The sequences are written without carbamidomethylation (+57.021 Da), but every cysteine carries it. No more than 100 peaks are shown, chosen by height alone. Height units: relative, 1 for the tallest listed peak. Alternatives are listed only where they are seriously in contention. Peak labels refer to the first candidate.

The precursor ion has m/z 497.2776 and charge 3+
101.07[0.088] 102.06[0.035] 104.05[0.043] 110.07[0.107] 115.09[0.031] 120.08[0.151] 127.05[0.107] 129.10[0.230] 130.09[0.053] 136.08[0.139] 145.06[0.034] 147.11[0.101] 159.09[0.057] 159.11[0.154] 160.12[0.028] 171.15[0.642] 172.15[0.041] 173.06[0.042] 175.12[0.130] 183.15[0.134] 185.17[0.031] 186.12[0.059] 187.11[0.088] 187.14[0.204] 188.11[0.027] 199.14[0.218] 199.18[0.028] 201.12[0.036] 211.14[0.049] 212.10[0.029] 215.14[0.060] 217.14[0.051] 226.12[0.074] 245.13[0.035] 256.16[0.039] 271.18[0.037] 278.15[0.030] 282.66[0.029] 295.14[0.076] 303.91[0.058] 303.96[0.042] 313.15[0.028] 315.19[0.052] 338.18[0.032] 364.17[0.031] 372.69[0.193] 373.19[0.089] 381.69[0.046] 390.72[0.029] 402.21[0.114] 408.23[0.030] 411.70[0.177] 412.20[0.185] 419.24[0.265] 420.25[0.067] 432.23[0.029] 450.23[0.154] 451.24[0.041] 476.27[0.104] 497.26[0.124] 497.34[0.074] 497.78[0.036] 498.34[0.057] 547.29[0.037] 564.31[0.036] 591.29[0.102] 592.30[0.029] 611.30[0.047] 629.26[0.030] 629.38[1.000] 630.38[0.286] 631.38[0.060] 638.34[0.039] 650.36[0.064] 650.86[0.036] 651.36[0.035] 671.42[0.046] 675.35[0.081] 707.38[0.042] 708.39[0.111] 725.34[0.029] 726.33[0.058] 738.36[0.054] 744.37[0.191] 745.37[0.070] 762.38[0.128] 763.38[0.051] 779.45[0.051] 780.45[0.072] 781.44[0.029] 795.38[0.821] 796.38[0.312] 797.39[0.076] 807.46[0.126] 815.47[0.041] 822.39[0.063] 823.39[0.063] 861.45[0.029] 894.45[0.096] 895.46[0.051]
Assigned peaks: y1 +R (175.12); y3 +PF (419.24); y5 +PI (629.38); y5++ (315.19); y7 +SV (815.47); b4 (450.23); b5 +P (547.29); b6 +Q (675.35); b6++ (338.18); b7 +S (762.38); b7++ (381.69); b8 +V (861.45); y3-NH3 (402.21); b4-H2O (432.23); b7-H2O (744.37); b7-H2O++ (372.69); internal PQS-H2O (295.14); internal PQS (313.15); imm Q (101.07); imm F (120.08); imm Y (136.08); b7-H2O++ iso1 (373.19); y3 iso1 (420.25); b4 iso1 (451.24); y5 iso1 (630.38); y5 iso2 (631.38); b7-H2O iso1 (745.37); b7 iso1 (763.38)
Ranking: {"KASYPQSVPIPFR": "firm"}
Modified residues: none
Mass error: +1.4 ppm
Backbone bonds with an ion: 7 of 12
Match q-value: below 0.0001
Source protein: Unconventional myosin-Ia (Myo1a, O88329)
Position in protein: 858-870
Neutral mass: 1488.811 Da
Further peaks fit a co-eluting peptide: VVGFDAVMR (2+), giving b2 (199.14); b3 (256.16); y4 (476.27); y5 (591.29); y6 (738.36); y7 (795.38); y8 (894.45)

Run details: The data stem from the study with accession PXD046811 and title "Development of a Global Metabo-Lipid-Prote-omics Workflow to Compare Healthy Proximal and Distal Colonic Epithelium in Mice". The sample under study is from Mus musculus. Proteins were digested with trypsin. Instrument used: Q Exactive HF-X. Fragmentation used: HCD.